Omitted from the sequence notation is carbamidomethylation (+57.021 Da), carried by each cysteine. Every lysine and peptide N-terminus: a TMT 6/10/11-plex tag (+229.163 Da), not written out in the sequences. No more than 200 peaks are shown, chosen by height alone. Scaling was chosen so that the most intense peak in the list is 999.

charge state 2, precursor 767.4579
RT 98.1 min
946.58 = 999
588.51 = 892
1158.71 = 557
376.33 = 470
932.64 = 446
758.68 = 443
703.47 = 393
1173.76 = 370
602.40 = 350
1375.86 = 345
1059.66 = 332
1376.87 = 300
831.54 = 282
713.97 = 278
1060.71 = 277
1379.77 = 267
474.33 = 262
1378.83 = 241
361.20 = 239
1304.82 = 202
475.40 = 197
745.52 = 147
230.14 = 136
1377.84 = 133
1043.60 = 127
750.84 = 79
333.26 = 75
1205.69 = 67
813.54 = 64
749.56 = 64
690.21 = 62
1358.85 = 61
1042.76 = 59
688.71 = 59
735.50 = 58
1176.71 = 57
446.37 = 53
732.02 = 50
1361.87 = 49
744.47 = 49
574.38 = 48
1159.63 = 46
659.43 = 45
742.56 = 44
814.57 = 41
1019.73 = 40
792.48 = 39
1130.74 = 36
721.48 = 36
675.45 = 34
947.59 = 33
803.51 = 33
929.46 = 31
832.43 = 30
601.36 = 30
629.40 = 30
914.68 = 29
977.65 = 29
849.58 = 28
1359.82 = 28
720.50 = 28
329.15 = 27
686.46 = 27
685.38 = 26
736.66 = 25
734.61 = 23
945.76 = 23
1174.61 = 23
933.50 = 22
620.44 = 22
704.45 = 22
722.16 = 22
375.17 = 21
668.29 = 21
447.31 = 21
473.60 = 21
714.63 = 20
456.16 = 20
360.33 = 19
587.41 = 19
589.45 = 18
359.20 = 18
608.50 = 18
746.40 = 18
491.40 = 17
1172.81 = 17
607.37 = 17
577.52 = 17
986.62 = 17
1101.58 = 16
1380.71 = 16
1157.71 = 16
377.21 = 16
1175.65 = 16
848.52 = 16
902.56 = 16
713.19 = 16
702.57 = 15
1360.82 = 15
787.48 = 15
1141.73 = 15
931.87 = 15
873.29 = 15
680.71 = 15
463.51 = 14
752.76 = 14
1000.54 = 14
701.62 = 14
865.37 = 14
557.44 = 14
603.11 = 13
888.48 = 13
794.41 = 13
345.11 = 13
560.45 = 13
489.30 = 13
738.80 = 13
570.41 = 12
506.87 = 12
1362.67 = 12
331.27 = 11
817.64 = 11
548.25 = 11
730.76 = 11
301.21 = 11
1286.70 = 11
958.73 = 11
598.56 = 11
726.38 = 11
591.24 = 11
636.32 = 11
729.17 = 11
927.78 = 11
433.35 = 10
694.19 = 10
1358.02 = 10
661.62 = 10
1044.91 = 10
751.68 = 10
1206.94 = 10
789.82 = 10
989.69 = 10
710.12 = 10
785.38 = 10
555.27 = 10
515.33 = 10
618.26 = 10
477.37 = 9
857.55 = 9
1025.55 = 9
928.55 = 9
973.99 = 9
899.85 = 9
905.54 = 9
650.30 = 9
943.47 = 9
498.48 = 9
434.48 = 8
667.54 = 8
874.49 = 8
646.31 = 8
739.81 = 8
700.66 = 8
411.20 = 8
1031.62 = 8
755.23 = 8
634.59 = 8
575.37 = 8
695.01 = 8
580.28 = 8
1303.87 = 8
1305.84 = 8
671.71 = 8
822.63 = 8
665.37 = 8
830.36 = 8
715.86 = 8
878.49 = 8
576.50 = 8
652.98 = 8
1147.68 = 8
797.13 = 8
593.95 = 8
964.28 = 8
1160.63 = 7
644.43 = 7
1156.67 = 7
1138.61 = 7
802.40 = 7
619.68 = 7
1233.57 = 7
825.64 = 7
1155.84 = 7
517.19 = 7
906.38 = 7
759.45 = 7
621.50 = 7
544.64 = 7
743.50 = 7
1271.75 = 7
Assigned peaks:
- a1, 333.26
- b1, 361.20
- y1, 376.33
- y1 iso1, 377.21
- a2, 446.37
- b2, 474.33
- y2, 475.40
- a3, 574.38
- y3, 588.51
- y3 iso1, 589.45
- b3, 602.40
- a4, 675.45
- y4, 703.47
- y4 iso1, 704.45
- precursor-H2O++, 758.68
- a5, 803.51
- y5 or b5, 831.54
- y6-H2O, 914.68
- b6-NH3, 929.46
- y6, 932.64
- y6 iso1, 933.50
- b6, 946.58
- b6 iso1, 947.59
- y7-NH3, 1043.60
- b7, 1059.66
- y7, 1060.71
- a8, 1130.74
- b8, 1158.71
- b8 iso1, 1159.63
- y8, 1173.76
- y8 iso1, 1174.61
What it could be: {"MLQTQDLVK": "secure, 99%"}
Calculated monoisotopic mass: 1532.9002 Da; Backbone bonds with an ion: 7 of 8; Protein: Delta(3,5)-Delta(2,4)-dienoyl-CoA isomerase, mitochondrial (ECH1, Q13011); Taxon: Homo sapiens; Neutral mass: 1532.901 Da; Order not fixed by the main ion series: T4-Q5

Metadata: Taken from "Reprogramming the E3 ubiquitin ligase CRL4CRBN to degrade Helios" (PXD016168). Sample from Homo sapiens. Sample details: run type: fraction series; strain: Jurkat; material: cells; health: T-cell acute lymphoblastic leukemia cell line; time: 4 hours; tmt channels: vehicle (DMSO) x3, ALV1 1 µM, ALV2 1 µM; fraction: 11. Cleavage enzyme: trypsin. Acquisition details: instrument Orbitrap Fusion Lumos, fragmentation CID. Fragment tolerance: 0.5 m/z.